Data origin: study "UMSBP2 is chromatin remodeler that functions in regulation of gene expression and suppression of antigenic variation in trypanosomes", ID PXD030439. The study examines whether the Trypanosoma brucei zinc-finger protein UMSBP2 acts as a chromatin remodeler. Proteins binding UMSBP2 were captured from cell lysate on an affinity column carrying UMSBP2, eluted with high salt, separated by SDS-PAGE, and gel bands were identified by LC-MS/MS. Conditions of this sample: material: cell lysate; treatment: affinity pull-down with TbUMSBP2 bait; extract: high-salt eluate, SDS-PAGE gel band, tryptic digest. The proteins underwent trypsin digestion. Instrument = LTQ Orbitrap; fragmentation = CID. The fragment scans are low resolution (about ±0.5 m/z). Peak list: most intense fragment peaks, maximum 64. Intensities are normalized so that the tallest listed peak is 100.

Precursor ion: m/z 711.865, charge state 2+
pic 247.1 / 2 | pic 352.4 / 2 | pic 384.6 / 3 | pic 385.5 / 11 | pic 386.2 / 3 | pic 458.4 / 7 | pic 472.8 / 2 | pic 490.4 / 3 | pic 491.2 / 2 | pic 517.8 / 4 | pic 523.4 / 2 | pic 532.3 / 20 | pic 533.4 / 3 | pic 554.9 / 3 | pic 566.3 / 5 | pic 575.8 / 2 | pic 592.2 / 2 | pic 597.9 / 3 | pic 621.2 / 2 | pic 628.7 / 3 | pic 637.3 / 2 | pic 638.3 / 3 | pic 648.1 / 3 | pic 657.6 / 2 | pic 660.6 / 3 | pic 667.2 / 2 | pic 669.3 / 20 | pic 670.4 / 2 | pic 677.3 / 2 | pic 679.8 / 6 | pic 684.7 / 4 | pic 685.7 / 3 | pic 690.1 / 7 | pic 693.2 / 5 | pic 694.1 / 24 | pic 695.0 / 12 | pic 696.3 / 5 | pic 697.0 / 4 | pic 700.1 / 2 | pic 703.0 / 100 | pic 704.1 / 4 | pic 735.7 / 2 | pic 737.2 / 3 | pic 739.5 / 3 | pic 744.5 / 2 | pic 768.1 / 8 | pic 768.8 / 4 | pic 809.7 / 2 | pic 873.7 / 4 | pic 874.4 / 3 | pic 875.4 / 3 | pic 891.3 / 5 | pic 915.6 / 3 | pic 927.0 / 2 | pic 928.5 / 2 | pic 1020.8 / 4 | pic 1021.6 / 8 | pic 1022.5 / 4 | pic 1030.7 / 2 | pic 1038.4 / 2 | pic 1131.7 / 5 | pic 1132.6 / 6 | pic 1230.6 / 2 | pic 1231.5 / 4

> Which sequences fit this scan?
- QYSEFVHFPIR: 99%

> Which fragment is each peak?
y3 (385.5), y4 (532.3), y5 (669.3), y7 (915.6), y7^2 (458.4), y9 (1131.7), y9^2 (566.3), b7 (891.3), b8 (1038.4), b5-H2O (637.3), b5-NH3 (638.3), b7-NH3 (874.4), b10-H2O (1230.6), b10-NH3 (1231.5), p-H2O^2 (703.0), y4+i (533.4), y5+i (670.4)

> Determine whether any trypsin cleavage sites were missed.
None.

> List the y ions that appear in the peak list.
y3, y4, y5, y7 and y9.